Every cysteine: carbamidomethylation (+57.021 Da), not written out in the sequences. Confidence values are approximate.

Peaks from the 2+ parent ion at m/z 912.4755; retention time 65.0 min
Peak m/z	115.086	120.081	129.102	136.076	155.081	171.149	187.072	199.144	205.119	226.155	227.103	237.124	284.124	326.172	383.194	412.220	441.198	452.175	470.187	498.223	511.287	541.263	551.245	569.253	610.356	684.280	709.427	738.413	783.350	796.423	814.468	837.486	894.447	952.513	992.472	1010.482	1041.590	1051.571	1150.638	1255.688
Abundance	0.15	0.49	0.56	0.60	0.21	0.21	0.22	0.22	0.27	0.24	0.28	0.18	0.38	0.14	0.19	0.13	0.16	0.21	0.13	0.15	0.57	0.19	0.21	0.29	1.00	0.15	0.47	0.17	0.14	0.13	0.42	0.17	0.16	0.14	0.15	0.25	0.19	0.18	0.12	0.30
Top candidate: GEGPEVDVNLPKADVVVS - very likely, 90%
PTMs: none
Theoretical neutral mass: 1822.9313 Da
Error: +2.8 ppm
Share of listed intensity explained: 54%
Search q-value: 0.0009
Source protein: Neuroblast differentiation-associated protein AHNAK (AHNAK, Q09666)
Protein positions: 1141-1158
Neutral mass: 1822.936 Da
Order not shown by the fragments: G1-E2, G3-E5, N9-L10, P11-V16, V17-S18
Interpreted peaks: 187.072: b2, 205.119: y2, 284.124: internal EGP, 326.172: internal PEV, 383.194: internal GPEV, 412.220: internal PKAD, 441.198: internal PEVD, 452.175: b5-H2O, 470.187: b5, 511.287: internal PKADV, 541.263: a6, 551.245: b6-H2O, 569.253: b6, 610.356: internal PKADVV, 684.280: b7, 783.350: b8, 814.468: y8, 992.472: b10-H2O, 1010.482: b10, 1041.590: y10, 1255.688: y12

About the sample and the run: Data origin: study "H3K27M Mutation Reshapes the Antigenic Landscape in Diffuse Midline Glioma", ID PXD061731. Sample: Homo sapiens. Protease treatment was omitted before the peptides were measured. The peptide ions were fragmented by HCD; the mass spectrometer was Orbitrap Exploris 480.